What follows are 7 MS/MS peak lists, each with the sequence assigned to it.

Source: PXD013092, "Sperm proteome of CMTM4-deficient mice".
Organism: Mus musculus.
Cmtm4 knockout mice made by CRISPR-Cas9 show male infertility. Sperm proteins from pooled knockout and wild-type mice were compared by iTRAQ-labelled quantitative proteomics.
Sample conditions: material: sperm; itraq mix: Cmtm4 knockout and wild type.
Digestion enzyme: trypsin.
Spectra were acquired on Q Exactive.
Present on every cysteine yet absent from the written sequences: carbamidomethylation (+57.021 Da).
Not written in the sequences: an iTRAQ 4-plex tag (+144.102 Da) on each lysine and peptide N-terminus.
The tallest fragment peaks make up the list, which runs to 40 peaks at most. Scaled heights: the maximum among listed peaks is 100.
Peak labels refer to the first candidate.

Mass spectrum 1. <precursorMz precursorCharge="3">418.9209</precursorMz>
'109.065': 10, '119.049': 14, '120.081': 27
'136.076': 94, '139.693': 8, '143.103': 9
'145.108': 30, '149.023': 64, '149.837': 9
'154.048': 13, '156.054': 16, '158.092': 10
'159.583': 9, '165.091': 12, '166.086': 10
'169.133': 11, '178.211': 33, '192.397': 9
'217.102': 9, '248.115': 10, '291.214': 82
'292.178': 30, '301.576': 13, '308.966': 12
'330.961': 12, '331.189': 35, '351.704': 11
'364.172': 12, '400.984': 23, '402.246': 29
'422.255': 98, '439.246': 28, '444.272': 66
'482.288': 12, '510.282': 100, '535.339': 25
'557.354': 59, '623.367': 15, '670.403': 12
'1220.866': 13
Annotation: Imm-Y (136.076), whole tag (145.108), y_1 (291.214), b_1 (331.189), y_2 (422.255), b_2 (444.272), y_3 (535.339), b_3 (557.354)
Suggested sequence: WLLYLMK
Reliability: firm
Also possible: n/a
Mods: only the fixed ones
Calculated mass: 1253.7450 Da
Protein match: Integrin alpha-6 (Itga6, Q61739)
Residues whose order the peaks leave open: none

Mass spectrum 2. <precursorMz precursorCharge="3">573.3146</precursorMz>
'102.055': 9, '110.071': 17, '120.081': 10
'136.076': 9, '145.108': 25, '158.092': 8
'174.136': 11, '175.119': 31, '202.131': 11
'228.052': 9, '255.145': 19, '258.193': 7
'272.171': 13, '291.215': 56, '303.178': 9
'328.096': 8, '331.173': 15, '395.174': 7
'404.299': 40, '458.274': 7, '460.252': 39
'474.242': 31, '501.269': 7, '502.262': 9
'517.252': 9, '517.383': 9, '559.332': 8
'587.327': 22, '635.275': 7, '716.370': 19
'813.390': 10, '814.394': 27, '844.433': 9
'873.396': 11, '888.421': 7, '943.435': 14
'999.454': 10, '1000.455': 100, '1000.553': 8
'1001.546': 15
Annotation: Imm-E (102.055), whole tag (145.108), y_1 (291.215), y_2 (404.299), b_3 (474.242), y_3 (517.383), a_4 (559.332), b_4 (587.327), b_5 (716.370), b_6 (844.433)
Suggested sequence: NSQLEQENNLLK
Reliability: firm
Also possible: n/a
Mods: only the fixed ones
Calculated mass: 1716.9250 Da
Protein match: TSC22 domain family protein 1 (Tsc22d1, P62500)
Residues whose order the peaks leave open: N1-Q3, E7-N9

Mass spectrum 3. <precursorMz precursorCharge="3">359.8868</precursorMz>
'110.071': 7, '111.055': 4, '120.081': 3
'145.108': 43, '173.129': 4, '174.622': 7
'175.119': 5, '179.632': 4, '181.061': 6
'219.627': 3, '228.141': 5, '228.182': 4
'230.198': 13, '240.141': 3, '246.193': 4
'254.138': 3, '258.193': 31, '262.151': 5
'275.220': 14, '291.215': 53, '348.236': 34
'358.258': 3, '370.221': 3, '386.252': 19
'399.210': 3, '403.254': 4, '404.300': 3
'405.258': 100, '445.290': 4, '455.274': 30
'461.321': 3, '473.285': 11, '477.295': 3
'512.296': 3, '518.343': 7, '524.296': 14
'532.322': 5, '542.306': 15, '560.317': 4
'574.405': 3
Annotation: whole tag (145.108), y_2++ (174.622), a_1 (230.198), b_1 (258.193), y_1 (291.215), y_2 (348.236), a_2 (358.258), b_2 (386.252), y_3 (405.258), a_3 (445.290), b_3-H2O (455.274), b_3 (473.285), y_4 (518.343), a_4 (532.322), b_4-H2O (542.306), b_4 (560.317)
Suggested sequence: IQSSLGGK
Reliability: firm
Also possible: n/a
Mods: only the fixed ones
Calculated mass: 1076.6433 Da
Protein match: Long-chain-fatty-acid--CoA ligase 1 (Acsl1, P41216)
Residues whose order the peaks leave open: none

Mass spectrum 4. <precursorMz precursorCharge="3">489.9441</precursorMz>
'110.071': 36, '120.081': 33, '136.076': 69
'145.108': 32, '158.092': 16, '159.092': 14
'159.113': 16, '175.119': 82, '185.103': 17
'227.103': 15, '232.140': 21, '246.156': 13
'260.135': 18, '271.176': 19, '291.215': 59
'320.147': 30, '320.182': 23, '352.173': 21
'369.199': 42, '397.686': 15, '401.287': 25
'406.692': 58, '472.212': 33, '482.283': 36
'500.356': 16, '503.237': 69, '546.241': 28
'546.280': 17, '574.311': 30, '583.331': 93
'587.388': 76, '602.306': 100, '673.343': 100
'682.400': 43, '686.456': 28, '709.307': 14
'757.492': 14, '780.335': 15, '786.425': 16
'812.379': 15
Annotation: Imm-H (110.071), whole tag (145.108), y_1-NH3 (158.092), Imm-W (159.092), y_1 (175.119), y_3++ (185.103), y_2 (232.140), b_1 (260.135), y_3-NH3 (352.173), y_3 (369.199), y_4 (482.283), b_3 (503.237), a_4 (574.311), y_5 (583.331), b_4 (602.306), b_5 (673.343), y_6 (682.400), b_6 (786.425)
Suggested sequence: DWGVALVTLHGR
Reliability: firm
Also possible: n/a
Mods: only the fixed ones
Calculated mass: 1466.8116 Da
Protein match: tRNA-dihydrouridine(47) synthase [NAD(P)(+)]-like (Dus3l, Q91XI1)
Residues whose order the peaks leave open: W2-G3

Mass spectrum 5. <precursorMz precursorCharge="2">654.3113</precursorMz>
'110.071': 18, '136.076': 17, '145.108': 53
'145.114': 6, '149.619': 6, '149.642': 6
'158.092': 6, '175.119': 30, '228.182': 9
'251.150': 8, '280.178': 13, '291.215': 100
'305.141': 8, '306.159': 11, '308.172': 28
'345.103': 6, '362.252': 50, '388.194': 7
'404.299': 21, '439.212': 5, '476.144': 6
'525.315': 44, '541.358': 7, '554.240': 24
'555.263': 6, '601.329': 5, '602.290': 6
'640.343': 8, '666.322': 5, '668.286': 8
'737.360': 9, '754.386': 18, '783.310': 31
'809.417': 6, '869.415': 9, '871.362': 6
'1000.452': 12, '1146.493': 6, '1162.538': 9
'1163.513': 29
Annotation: Imm-Y (136.076), whole tag (145.108), a_1 (280.178), y_1 (291.215), b_1 (308.172), int(DND) (345.103), y_2 (362.252), b_2 (439.212), int(MDND) (476.144), y_3 (525.315), b_3 (554.240), y_4 (640.343), b_4 (668.286), y_5-NH3 (737.360), y_5 (754.386), b_5 (783.310), y_6 (869.415), y_7 (1000.452)
Suggested sequence: YMDNDYAK
Reliability: firm
Also possible: n/a
Mods: only the fixed ones
Calculated mass: 1306.6107 Da
Protein match: Gamma-soluble NSF attachment protein (Napg, Q9CWZ7)
Residues whose order the peaks leave open: none

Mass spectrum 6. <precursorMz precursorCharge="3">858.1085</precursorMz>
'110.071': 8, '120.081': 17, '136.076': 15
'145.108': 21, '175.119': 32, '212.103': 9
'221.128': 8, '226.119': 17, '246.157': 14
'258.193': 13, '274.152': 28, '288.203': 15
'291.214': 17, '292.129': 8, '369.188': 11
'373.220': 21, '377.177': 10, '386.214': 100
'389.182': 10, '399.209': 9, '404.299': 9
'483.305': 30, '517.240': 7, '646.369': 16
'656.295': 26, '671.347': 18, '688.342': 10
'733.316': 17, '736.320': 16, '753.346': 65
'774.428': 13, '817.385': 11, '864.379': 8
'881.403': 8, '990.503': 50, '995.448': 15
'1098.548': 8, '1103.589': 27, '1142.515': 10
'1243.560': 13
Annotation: Imm-H (110.071), Imm-F (120.081), Imm-Y (136.076), whole tag (145.108), y_1 (175.119), int(PQ) (226.119), b_1 (258.193), int(QY) (292.129), y_6++ (377.177), int(PQY) (389.182), y_3 (399.209), b_3 (483.305), int(PQYQ) (517.240), b_4 (646.369), y_5 (656.295), int(PQYQTD) (733.316), y_6-NH3 (736.320), y_6 (753.346), b_5 (774.428), y_7-NH3 (864.379), y_7 (881.403), b_7 (990.503), y_8 (995.448), b_8 (1103.589), y_9 (1142.515), y_10 (1243.560)
Suggested sequence: LPQYQTDLLLTFNQPPCHSR
Reliability: firm
Also possible: n/a
Mods: only the fixed ones
Calculated mass: 2571.3026 Da
Protein match: Ran guanine nucleotide release factor (Rangrf, Q9JIB0)
Residues whose order the peaks leave open: P2-Q3, T6-D7, P16-C17, H18-S19

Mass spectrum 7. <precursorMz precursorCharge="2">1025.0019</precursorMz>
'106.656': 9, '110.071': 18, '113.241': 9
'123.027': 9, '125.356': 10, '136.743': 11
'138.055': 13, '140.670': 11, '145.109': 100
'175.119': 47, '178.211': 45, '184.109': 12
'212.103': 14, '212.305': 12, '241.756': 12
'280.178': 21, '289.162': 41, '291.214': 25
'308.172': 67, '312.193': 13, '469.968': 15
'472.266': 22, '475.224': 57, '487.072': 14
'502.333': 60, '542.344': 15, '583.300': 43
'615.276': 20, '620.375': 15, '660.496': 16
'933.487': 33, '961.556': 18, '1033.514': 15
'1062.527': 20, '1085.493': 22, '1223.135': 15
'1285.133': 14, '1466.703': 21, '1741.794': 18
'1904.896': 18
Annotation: whole tag (145.109), y_1 (175.119), a_1 (280.178), y_2 (289.162), b_1 (308.172), y_4 (475.224), b_3 (583.300), y_7 (933.487), y_8 (1062.527), y_11 (1466.703)
Suggested sequence: YFQFQEEGKEGENR
Reliability: firm
Also possible: n/a
Mods: only the fixed ones
Calculated mass: 2047.9843 Da
Protein match: Actin-related protein 2/3 complex subunit 2 (Arpc2, Q9CVB6)
Residues whose order the peaks leave open: F2-Q3, F4-E6, G8-E10, G11-E12